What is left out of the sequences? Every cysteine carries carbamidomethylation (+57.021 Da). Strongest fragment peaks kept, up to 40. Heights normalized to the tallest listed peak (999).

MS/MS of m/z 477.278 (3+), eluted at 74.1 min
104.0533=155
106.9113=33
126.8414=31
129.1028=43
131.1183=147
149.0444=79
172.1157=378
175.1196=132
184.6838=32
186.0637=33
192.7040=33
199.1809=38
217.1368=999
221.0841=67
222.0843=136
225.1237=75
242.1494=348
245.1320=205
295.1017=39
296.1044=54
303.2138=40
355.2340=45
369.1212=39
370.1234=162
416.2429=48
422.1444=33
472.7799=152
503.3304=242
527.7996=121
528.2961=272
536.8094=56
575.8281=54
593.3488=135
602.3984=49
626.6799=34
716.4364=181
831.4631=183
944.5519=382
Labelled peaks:
| m/z | ion |
|---|---|
| 175.12 | y1 |
| 303.21 | y2 |
| 503.33 | y4 |
| 602.40 | y5 |
| 716.44 | y6 |
| 831.46 | y7 |
| 944.55 | y8 |
| 472.78 | y8^2+ |
| 536.81 | y9^2+ |
| 593.35 | y10^2+ |
| 245.13 | b2 |
| 527.80 | y9-H2O^2+ |
| 528.30 | y9-NH3^2+ |
| 217.14 | a2 |
| 242.15 | int(LQ) |
| 355.23 | int(ILQ) |
| 104.05 | imm. M |
Shortlist: {"MILQLDNVSLKR": "99%"}
Formula: C62H112N18O18S
Bond coverage: 9 of 11
Protein match: Uncharacterized ABC transporter ATP-binding protein YlmA (ylmA, O31723)
Location: 1-12
Precursor neutral mass: 1428.812 Da
Residues whose order the peaks leave open: M1-I2, S9-L10

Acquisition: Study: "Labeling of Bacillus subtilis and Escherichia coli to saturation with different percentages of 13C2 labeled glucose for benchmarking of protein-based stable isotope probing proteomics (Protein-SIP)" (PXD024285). Species listed for the study: Escherichia coli and Bacillus subtilis subsp. subtilis 6051-HGW. Digestion: trypsin. The instrument was Q Exactive Plus, and the fragmentation method was HCD.